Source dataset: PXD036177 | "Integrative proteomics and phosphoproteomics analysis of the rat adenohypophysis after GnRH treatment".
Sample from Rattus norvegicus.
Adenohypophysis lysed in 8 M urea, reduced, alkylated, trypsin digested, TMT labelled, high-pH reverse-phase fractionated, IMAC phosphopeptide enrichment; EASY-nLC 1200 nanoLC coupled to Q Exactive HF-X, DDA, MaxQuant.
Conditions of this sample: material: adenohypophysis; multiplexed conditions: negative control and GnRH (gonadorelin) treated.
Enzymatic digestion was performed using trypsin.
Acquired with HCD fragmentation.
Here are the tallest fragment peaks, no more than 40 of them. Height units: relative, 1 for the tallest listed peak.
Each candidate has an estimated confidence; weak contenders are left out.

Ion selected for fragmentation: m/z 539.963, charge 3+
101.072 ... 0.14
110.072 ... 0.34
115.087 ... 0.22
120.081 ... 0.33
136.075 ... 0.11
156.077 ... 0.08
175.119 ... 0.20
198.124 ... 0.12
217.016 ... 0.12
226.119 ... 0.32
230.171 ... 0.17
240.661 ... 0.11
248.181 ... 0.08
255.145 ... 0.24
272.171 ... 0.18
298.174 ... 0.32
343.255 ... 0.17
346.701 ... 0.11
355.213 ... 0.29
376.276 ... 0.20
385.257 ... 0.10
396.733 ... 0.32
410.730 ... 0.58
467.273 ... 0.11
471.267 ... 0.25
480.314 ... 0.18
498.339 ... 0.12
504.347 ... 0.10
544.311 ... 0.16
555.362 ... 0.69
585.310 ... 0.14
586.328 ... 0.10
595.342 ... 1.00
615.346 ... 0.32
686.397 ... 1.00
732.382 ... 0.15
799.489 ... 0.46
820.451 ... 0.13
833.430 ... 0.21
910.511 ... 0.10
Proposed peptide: (+229.16)-GWAAAVTFNPQAR (prob. 99%)
Formula: C71[13C]4H113N20[15N]O19; Monoisotopic mass: 1616.8626 Da; Matched intensity: 21%; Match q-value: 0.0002; Protein: Phosphoribosylformylglycinamidine synthase (Pfas, D4AB17)
Fragment assignments: 175.119 [y1]; 471.267 [y4]; 585.310 [y5]; 732.382 [y6]; 833.430 [y7]; 544.311 [b3]; 615.346 [b4]; 101.072 [imm. Q]; 120.081 [imm. F]; 230.171 [whole tag]
Likely interfering peptide: (+229.16)-LHDPQLMGIIPR (3+), giving 272.171 [y2]; 385.257 [y3]; 480.314 [b2]; 498.339 [y4]; 555.362 [y5]; 595.342 [b3]; 799.489 [y7]; 820.451 [b5]